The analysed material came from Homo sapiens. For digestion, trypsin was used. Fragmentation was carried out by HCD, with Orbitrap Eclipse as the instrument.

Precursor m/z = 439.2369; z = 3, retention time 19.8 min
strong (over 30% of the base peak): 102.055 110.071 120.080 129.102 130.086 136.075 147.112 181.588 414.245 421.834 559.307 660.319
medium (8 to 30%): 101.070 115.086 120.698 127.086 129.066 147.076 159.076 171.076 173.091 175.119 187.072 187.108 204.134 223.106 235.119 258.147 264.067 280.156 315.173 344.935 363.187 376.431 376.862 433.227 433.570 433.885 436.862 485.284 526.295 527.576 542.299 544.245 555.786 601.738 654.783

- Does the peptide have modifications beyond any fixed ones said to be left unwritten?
  No, none to report.

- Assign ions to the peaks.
  147.11 -> y1+ +K, 363.19 -> y3+ +SE, 559.31 -> y5+ +PV, 280.16 -> y5++, 315.17 -> b3+ +RTG, 414.25 -> b4+ +V, 485.28 -> b5+ +A, 542.30 -> b6+ +G, 129.10 -> y1-H2O+, 130.09 -> y1-NH3+, 258.15 -> y2-H2O+, 173.09 -> y3-H2O++, 433.23 -> prec-H2O+++, 433.57 -> prec-NH3+++, 101.07 -> immonium Q, 102.06 -> immonium E

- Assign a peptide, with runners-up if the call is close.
  RTGVAGSQPVSEK
Est. probability: 99%

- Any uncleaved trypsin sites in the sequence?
  Number missed: 1, directly after R1.

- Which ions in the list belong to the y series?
  y1, y3 and y5.